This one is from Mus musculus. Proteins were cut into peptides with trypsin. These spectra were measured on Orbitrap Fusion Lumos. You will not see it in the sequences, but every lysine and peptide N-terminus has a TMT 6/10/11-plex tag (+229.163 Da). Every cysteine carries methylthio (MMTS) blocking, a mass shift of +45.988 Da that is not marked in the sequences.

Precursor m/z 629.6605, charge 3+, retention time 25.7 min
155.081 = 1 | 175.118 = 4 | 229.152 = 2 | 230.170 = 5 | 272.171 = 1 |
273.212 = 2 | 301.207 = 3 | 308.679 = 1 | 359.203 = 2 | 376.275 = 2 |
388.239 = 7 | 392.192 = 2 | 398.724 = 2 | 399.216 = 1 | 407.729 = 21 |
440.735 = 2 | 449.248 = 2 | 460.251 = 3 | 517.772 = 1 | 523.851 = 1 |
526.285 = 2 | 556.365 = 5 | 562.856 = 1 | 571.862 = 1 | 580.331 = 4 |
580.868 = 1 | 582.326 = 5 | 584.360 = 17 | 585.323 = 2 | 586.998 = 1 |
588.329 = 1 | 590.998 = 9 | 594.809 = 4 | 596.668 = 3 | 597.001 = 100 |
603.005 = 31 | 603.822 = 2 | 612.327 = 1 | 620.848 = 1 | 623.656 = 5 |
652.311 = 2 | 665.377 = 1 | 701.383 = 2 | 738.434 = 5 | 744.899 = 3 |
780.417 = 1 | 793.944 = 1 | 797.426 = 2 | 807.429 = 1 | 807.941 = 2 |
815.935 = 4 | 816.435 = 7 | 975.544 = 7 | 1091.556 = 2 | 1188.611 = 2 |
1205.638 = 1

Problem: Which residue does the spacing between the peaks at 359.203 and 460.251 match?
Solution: The gap equals 101.048 and corresponds to threonine (T), which has a residue mass of 101.048.

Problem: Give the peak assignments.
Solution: 597.001 precursor-H3PO4^3; 407.729 y7^2; 584.360 b4; 975.544 b9-H3PO4; 388.239 b2; 556.365 a4; 230.170 tag ion; 623.656 precursor-H2O^3; 738.434 b6; 175.118 y1; 301.207 b1; 744.899 y15-H3PO4^2; 460.251 y4; 701.383 y14-H3PO4^2; 359.203 y3; 797.426 y7-NH3; 807.941 b15-H3PO4^2; 652.311 y12^2; 526.285 y10-H3PO4^2; 449.248 y8-H3PO4^2; 398.724 y7-H2O^2; 273.212 a1; 1205.638 y12-H3PO4; 308.679 y5^2; 665.377 b12-H3PO4^2; 399.216 y7-NH3^2; 155.081 internal-PG

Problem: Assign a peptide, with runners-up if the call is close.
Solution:
  ASPVPGPGT[Phospho]PTRTPSR | 0.99

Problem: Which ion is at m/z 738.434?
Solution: For m/z 738.434, the assignment is b6: the first 6 residues (ASPVPG), charge 1+.